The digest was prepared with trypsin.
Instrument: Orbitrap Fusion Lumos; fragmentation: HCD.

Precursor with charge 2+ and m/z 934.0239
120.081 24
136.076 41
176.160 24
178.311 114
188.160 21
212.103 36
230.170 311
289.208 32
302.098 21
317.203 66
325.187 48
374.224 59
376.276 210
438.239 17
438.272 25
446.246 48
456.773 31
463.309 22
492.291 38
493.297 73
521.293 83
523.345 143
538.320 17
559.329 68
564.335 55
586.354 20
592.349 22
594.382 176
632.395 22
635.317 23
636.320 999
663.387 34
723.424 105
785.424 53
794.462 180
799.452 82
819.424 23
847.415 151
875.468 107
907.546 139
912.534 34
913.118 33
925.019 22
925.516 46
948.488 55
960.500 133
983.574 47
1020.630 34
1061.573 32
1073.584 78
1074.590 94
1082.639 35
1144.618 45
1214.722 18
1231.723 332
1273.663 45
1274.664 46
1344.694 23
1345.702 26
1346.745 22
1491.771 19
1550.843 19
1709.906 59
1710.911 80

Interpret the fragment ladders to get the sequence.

The uncharged mass of the precursor at m/z 934.0239 (2+) is 1866.033 Da.

y series | from C-terminus | start H2O + H+ (19.018):
y1 376.276: +357.258 = K(+229.16)
y2 523.345: +147.069 = F
y3 594.382: +71.037 = A
y4 723.424: +129.042 = E
y5 794.462: +71.038 = A
y6 907.546: +113.084 = L/I
y7 1020.630: +113.084 = L/I
y9 1231.723: +211.093 = a gap that may be N + P (this step gives no order)
y10 1346.745: +115.022 = D
y12 1550.843: +204.098 = a gap that may be F + G (this step gives no order)
MH+ - last y ion: 316.20 = S with the terminal +229.16

b ladder, read from the N-terminal end, beginning with a proton (1.007):
b1 317.203: +316.196 = S with the terminal +229.16
b2 374.224: +57.021 = G
b3 521.293: +147.069 = F
b4 636.320: +115.027 = D
b6 847.415: +211.095 = a gap that may be N + P (this step gives no order)
b7 960.500: +113.085 = L/I
b8 1073.584: +113.084 = L/I
b9 1144.618: +71.034 = A
b10 1273.663: +129.045 = E
b11 1344.694: +71.031 = A
b12 1491.771: +147.077 = F
Final b -> MH+ less water: 357.26 = K(+229.16)

These steps get as far as (+229.16)-SGFD<211.095>LLAEAFK(+229.16), leaving the gaps open. L stands for leucine or isoleucine, which have the same mass.

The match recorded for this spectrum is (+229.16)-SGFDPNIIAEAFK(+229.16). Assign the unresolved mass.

PN accounts for the 211.095 gap (calc. 211.096).
Peptide mass: 1866.029 Da (calculated).

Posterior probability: 99%
Identified fragments:
120.081	immonium F
212.103	int. PN
230.170	whole tag
289.208	a1
317.203	b1
325.187	int. PNI
374.224	b2
376.276	y1
438.272	int. PNII
493.297	a3
521.293	b3
523.345	y2
559.329	y8-NH3^2
594.382	y3
636.320	b4
723.424	y4
794.462	y5
819.424	a6
847.415	b6
907.546	y6
925.019	parent-H2O^2
925.516	parent-NH3^2
960.500	b7
1020.630	y7
1073.584	b8
1074.590	b8+i
1144.618	b9
1231.723	y9
1273.663	b10
1274.664	b10+i
1344.694	b11
1345.702	b11+i
1346.745	y10
1491.771	b12
1550.843	y12